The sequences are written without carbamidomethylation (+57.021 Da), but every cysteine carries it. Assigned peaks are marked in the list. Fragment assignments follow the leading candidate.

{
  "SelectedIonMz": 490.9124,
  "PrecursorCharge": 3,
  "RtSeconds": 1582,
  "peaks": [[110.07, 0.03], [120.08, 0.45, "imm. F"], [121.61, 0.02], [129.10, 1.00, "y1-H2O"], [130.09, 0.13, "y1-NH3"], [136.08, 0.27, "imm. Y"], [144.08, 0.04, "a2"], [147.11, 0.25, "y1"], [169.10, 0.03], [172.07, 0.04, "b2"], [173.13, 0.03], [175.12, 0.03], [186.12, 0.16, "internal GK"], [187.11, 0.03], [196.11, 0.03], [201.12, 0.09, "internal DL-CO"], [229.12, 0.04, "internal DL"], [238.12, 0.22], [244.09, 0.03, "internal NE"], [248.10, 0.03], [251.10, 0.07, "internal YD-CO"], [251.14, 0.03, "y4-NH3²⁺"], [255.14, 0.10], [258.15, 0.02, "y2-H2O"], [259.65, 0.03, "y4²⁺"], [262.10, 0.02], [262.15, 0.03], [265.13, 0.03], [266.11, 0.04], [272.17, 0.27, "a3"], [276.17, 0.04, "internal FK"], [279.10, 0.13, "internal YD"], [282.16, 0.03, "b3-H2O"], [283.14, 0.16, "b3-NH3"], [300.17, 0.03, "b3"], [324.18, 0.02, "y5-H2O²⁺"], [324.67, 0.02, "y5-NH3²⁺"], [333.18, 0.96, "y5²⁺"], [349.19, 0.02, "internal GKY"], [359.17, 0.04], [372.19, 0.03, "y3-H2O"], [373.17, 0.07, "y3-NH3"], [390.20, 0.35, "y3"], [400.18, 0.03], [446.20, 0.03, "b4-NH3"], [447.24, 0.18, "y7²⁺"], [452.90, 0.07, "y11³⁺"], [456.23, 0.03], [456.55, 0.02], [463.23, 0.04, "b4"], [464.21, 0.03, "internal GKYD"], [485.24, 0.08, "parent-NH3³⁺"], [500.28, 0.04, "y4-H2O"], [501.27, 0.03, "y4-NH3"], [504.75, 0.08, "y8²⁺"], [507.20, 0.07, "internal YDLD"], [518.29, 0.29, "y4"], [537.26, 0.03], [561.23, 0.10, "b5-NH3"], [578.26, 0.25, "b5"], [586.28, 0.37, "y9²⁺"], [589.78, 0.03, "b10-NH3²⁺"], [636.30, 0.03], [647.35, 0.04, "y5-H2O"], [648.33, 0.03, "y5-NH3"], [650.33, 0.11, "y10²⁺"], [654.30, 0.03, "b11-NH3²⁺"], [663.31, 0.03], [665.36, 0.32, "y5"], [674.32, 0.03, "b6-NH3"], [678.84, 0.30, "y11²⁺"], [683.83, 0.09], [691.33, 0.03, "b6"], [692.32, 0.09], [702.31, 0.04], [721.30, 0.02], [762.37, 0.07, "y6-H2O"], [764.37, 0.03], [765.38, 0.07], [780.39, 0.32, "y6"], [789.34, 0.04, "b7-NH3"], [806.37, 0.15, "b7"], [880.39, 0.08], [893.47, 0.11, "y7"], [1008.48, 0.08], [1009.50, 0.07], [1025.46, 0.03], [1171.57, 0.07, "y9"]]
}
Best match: NGKYDLDFKNEK [almost certain, 99%]
Modifications: none; Formula: C65H99N17O22; Monoisotopic mass: 1469.7151 Da; Backbone bonds with an ion: 10 of 11; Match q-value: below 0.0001; Observed mass: 1469.715 Da; Stretches of unproven order: N10-E11

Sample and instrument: Species sampled: Nasonia vitripennis. Proteolysis: trypsin. For these measurements the instrument was Q Exactive HF.